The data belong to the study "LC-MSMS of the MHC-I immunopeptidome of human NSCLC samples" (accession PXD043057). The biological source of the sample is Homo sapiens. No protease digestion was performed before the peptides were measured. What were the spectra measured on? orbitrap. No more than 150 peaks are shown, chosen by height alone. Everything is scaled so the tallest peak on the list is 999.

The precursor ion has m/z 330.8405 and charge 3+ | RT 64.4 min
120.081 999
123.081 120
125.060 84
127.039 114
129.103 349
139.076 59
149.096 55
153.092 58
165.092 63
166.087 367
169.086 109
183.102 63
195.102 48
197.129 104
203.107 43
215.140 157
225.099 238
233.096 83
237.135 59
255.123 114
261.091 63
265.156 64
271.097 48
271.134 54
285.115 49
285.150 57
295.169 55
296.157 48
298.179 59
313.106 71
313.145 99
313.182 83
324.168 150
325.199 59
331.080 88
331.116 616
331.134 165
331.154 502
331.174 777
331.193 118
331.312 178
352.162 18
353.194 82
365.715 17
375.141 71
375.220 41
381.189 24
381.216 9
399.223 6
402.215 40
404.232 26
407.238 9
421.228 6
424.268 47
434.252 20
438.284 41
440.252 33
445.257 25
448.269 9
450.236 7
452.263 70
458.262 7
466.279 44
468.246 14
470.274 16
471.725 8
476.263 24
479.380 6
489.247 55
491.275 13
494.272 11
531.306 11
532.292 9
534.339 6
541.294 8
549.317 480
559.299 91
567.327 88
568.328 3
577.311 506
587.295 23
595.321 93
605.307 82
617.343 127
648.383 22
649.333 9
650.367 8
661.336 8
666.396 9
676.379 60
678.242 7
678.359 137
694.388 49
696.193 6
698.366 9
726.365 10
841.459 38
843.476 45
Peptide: MEIKSHVF
Estimated confidence: 0.99
PTMs: none | Elemental formula: C45H71N11O12S | Calculated mass: 989.5004 Da | Precursor error: -0.8 ppm | Intensity explained: 24% | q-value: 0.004 | Protein match: Serine/threonine-protein kinase Sgk1 (SGK1, O00141) | Position in protein: 347-354 | Taxon: Homo sapiens | Precursor neutral mass: 989.500 Da | Residues whose order the peaks leave open: M1-E2
Peak assignments:
166.087 y1 +F
265.156 y2 +V
402.215 y3 +H
489.247 y4 +S
617.343 y5 +K
365.715 y6^2+ +I
261.091 b2 +ME
726.365 b6
841.459 y7-H2O
233.096 a2
698.366 a6
324.168 internal SHV
353.194 internal KSH
452.263 internal KSHV
458.262 internal EIKS
466.279 internal IKSH
120.081 immonium F